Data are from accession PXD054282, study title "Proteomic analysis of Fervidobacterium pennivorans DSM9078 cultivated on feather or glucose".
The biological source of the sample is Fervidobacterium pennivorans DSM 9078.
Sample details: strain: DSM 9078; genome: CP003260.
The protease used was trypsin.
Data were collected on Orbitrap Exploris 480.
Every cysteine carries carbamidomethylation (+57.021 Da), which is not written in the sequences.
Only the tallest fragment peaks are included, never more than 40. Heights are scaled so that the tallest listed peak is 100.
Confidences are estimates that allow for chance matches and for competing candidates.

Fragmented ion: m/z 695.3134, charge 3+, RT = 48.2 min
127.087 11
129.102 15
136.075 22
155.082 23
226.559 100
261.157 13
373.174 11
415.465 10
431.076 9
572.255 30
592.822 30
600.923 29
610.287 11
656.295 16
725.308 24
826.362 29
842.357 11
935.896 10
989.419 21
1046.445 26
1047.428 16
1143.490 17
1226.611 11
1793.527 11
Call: VWKEDPDAPGYTDDSFGGK
Confidence: 90%
Alternatives: none close
Explained intensity: 43%; Source protein: CBM20 domain-containing protein (Ferpe_1782, H9UE92); Residues: 86-104; Taxon: Fervidobacterium pennivorans; Measured neutral mass: 2082.918 Da; Order not shown by the fragments: V1-A8, D14-F16, G17-K19
Identified fragments: y1-H2O 129.102; immonium Y 136.075; y3 261.157; int KED 373.174; y11^2+ 572.255; y6 610.287; y7 725.308; y8 826.362; y9 989.419; y10 1046.445; y11 1143.490